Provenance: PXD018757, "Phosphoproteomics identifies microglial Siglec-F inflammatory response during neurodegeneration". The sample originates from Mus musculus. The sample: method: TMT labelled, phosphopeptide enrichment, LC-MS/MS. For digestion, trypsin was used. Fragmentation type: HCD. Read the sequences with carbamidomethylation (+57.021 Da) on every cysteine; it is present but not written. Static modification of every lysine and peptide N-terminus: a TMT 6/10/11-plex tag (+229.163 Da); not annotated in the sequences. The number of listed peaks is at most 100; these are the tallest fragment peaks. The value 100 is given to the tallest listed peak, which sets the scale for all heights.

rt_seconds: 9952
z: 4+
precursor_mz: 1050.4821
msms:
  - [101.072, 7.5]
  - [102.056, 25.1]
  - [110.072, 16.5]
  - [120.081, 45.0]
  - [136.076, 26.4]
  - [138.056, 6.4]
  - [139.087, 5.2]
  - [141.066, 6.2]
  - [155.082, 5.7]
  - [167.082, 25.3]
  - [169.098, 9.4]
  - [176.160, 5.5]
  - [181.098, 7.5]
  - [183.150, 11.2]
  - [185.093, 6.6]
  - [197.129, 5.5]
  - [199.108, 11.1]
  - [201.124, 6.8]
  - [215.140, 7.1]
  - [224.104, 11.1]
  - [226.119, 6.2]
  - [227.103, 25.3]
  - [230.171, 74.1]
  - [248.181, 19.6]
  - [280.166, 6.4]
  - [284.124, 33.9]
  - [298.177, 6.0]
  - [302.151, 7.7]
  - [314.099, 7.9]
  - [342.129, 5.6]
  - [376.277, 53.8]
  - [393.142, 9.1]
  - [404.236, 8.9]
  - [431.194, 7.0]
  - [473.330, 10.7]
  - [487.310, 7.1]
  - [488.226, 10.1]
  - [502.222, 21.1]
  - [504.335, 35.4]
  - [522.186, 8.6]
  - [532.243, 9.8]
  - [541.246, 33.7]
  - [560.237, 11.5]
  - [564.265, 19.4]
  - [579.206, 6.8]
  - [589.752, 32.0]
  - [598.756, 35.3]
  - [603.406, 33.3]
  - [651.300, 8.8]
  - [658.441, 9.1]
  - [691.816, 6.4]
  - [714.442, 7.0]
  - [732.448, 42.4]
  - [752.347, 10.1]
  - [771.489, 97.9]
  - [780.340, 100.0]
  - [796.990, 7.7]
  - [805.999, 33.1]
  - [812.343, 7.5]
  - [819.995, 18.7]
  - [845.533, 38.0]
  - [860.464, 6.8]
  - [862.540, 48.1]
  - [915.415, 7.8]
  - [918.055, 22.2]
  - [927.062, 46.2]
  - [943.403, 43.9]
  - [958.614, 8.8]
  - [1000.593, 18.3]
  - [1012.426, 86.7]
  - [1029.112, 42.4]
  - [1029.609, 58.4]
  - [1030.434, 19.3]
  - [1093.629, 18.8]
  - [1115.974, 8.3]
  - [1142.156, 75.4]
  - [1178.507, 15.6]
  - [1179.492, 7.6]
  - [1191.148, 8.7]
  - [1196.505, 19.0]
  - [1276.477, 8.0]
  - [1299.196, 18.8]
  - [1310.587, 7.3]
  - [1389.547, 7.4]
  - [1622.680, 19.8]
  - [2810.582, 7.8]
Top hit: SSCSEYSPS(ph)IES(ph)DPEGFEIS(ph)PEKIIEVQK
Est. probability: 65%
Not ruled out: SSCSEYS(ph)PSIES(ph)DPEGFEIS(ph)PEKIIEVQK 25%
The fragments leave the site open.
Protein: Protein piccolo (Pclo, Q9QYX7)
Location: 1789-1817
Fragment ions for the leading candidate: 780.340 is b5, 771.489 is y9++, 1012.426 is b7-H2O, 1142.156 is y16-H3PO4++, 230.171 is tag ion, 1029.609 is y14-H3PO4++ isotope, 376.277 is y1, 862.540 is y11-H3PO4++, 927.062 is y12-H3PO4++, 120.081 is Imm-F, 943.403 is b6, 1029.112 is y14-H3PO4++, 732.448 is y4, 845.533 is y5, 504.335 is y2, 284.124 is int. PEG, 603.406 is y3, 805.999 is y10-H3PO4++, 136.076 is Imm-Y, 227.103 is int. PE, 167.082 is int. SP-H2O, 102.056 is Imm-E, 564.265 is b3, 1030.434 is b7, 1196.505 is b9-H3PO4, 1093.629 is y15-H3PO4++, 1000.593 is y13-H3PO4++, 560.237 is int. PEGFE, 199.108 is int. PE-CO, 752.347 is a5, 658.441 is y7++, 404.236 is b2, 958.614 is y6, 651.300 is b4, 1191.148 is y16++, 1276.477 is b9-H2O, 915.415 is a6, 101.072 is Imm-Q, 1389.547 is b10-H2O, 487.310 is y2-NH3, 431.194 is int. PEGF, 714.442 is y4-H2O, 185.093 is int. SP, 342.129 is int. DPE